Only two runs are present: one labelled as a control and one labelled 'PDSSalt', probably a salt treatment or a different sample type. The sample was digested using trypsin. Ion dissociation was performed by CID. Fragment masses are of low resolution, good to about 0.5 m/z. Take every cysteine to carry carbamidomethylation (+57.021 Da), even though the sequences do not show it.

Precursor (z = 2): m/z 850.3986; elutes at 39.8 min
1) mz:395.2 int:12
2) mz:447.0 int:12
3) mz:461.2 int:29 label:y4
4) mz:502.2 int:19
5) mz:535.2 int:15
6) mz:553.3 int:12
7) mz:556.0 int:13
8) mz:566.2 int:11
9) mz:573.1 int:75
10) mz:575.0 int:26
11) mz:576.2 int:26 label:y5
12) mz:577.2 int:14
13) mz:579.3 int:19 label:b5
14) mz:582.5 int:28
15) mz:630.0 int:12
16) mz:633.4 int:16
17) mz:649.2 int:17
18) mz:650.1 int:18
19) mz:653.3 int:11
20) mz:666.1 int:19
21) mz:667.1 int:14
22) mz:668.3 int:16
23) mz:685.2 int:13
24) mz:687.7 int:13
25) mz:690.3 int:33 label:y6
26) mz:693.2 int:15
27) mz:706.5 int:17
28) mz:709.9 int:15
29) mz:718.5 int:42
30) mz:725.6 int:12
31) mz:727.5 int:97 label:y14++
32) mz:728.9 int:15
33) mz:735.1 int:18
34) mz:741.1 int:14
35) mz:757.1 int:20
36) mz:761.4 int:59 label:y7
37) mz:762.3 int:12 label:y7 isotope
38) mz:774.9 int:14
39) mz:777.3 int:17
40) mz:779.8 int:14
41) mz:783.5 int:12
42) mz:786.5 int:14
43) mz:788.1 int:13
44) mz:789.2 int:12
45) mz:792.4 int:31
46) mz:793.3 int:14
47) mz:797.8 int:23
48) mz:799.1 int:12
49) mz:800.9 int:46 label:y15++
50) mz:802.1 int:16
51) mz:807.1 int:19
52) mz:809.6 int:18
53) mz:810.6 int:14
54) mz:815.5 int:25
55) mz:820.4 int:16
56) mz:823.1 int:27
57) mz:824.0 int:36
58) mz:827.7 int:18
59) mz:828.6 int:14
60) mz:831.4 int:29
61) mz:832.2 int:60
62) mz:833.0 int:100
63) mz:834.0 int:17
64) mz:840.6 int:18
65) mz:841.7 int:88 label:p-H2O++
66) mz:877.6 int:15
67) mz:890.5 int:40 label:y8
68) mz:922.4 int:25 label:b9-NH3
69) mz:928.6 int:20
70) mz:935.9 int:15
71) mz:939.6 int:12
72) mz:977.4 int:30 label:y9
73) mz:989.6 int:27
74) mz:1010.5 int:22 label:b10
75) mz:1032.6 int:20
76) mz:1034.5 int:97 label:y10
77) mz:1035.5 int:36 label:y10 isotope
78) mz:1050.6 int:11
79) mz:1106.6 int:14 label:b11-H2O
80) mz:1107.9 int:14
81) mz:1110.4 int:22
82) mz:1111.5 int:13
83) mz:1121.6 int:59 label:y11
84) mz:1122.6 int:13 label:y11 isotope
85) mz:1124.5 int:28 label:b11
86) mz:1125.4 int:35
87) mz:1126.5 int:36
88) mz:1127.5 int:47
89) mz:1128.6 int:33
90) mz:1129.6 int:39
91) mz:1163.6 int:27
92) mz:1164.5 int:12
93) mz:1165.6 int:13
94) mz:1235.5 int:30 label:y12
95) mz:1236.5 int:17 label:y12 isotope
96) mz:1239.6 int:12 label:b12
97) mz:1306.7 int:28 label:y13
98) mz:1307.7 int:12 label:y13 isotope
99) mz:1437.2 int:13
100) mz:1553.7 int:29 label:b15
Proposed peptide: VFFANSGSEANDSQVK
Chance of being right: 0.99
Modifications: none
Observed mass: 1698.783 Da
Order taken from the database: S13-V15